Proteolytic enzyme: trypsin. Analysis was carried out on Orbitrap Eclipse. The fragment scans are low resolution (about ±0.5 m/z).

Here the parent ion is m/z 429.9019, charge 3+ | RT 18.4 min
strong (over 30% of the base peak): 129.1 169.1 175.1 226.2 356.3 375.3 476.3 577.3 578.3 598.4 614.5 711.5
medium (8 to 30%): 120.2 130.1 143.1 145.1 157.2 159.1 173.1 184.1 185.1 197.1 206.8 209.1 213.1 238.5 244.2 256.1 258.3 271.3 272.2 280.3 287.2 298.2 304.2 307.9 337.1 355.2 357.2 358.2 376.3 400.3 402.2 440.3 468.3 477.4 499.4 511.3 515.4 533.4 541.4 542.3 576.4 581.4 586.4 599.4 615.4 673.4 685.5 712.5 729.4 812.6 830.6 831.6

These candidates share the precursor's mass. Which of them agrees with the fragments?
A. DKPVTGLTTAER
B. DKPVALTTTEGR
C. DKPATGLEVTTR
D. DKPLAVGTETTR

A, i.e. DKPVTGLTTAER. Matched ions (b and y): 15 for A, 6 for B, 7 for C and 4 for D.

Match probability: 0.99
Annotated peaks:
157.2 y1-H2O
175.1 y1
226.2 b2-H2O
244.2 b2
271.3 b5++
287.2 y2-NH3
304.2 y2
356.3 b7++
375.3 y3
376.3 y3 iso1
440.3 b4
476.3 y4
477.4 y4 iso1
541.4 b5
542.3 b5 iso1
577.3 y5
578.3 y5 iso1
598.4 b6
599.4 b6 iso1
711.5 b7
712.5 b7 iso1
812.6 b8